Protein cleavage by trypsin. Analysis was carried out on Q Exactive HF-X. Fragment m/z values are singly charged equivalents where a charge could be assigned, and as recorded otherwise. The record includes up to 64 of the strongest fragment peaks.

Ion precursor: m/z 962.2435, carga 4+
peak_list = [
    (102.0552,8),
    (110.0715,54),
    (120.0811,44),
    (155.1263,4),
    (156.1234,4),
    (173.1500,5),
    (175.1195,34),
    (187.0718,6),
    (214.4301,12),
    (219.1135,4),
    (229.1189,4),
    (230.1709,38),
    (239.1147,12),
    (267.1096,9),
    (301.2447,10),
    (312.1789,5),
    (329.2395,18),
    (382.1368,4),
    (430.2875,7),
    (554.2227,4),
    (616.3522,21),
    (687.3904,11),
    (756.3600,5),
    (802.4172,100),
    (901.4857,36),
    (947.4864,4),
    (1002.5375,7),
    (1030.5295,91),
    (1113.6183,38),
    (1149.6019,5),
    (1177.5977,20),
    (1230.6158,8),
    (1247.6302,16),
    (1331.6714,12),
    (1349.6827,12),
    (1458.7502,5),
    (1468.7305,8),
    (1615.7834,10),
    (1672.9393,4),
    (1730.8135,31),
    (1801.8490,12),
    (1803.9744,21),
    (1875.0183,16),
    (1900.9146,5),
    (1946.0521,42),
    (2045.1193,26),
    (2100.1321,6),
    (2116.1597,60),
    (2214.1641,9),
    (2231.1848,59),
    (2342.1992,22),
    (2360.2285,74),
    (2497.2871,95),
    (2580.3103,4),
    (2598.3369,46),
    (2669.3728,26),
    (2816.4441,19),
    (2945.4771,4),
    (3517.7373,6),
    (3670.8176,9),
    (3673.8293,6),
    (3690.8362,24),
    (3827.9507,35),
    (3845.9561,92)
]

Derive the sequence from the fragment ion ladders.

In neutral form, the 4+ precursor at m/z 962.2435 has a mass of 3844.945 Da.

The y series goes from the C-terminus, and its starting value is water plus a proton (19.018):
y1 175.1195: +156.1017 = R
y2 312.1789: +137.0594 = H
y? 756.3600: +444.1811 = a gap (residues unknown)
y? 1113.6183: +357.2583 = K(+229.16)
y? 1672.9393: +559.3210 = a gap (residues unknown)
y? 1803.9744: +131.0351 = M
y? 1875.0183: +71.0439 = A
y? 1946.0521: +71.0338 = A
y? 2045.1193: +99.0672 = V
y? 2116.1597: +71.0404 = A
y? 2231.1848: +115.0251 = D
y? 2360.2285: +129.0437 = E
y? 2497.2871: +137.0586 = H
y? 2598.3369: +101.0498 = T
y? 2669.3728: +71.0359 = A
y? 2816.4441: +147.0713 = F
y? 2945.4771: +129.0330 = E
y? 3517.7373: +572.2602 = a gap (residues unknown)
Gap between the last y ion and the whole peptide (MH+): 328.21 = V with the terminal +229.16

Take a proton (1.007) as the start and read the b series from the N-terminus:
b1 329.2395: +328.2322 = V with the terminal +229.16
b2 430.2875: +101.0480 = T
b? 616.3522: +186.0647 = possibly W, or A + D, or E + G (order not shown)
b? 687.3904: +71.0382 = A
b? 802.4172: +115.0268 = D
b? 901.4857: +99.0685 = V
b? 1030.5295: +129.0438 = E
b? 1177.5977: +147.0682 = F
b? 1349.6827: +172.0850 = possibly A + T (order not shown)
b? 1615.7834: +266.1007 = possibly E + H (order not shown)
b? 1730.8135: +115.0301 = D
b? 1801.8490: +71.0355 = A
b? 1900.9146: +99.0656 = V

That gives (tmt)-VT<186.0647>ADVEFATHEDAVAAM<559.3210>K(tmt)<444.1811>HR; these steps do not settle the rest.

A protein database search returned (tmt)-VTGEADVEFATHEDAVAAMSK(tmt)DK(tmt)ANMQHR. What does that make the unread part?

Gap 186.0647 -> GE (186.064)
Gap 559.3210 -> SK(tmt)D (559.317)
Gap 444.1811 -> ANMQ (444.179)
The peptide's calculated mass is 3844.944 Da.

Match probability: 0.90
Other contenders: (tmt)-VTGEADVEFATHEDAVAAM(ox)AK(tmt)DK(tmt)ANMQHR (0.05)
Ions assigned under the best match: 175.1195 [y1]; 312.1789 [y2]; 756.3600 [y6]; 1113.6183 [y7]; 1672.9393 [y10]; 1803.9744 [y11]; 1875.0183 [y12]; 1946.0521 [y13]; 2045.1193 [y14]; 2116.1597 [y15]; 2231.1848 [y16]; 2360.2285 [y17]; 2497.2871 [y18]; 2598.3369 [y19]; 2669.3728 [y20]; 2816.4441 [y21]; 2945.4771 [y22]; 3517.7373 [y28]; 329.2395 [b1]; 430.2875 [b2]; 616.3522 [b4]; 687.3904 [b5]; 802.4172 [b6]; 901.4857 [b7]; 1030.5295 [b8]; 1177.5977 [b9]; 1349.6827 [b11]; 1615.7834 [b13]; 1730.8135 [b14]; 1801.8490 [b15]; 1900.9146 [b16]; 2214.1641 [y16-17]; 2342.1992 [y17-18]; 2580.3103 [y19-18]; 1230.6158 [b10-18]; 1331.6714 [b11-18]; 1468.7305 [b12-18]; 301.2447 [a1]; 1002.5375 [a8]; 1149.6019 [a9]; 3845.9561 [parent]; 187.0718 [int. GE]; 219.1135 [int. FA]; 229.1189 [int. VE]; 239.1147 [int. TH]; 267.1096 [int. HE]; 382.1368 [int. HED]; 102.0552 [immonium E]; 110.0715 [immonium H]; 120.0811 [immonium F]; 230.1709 [tag ion]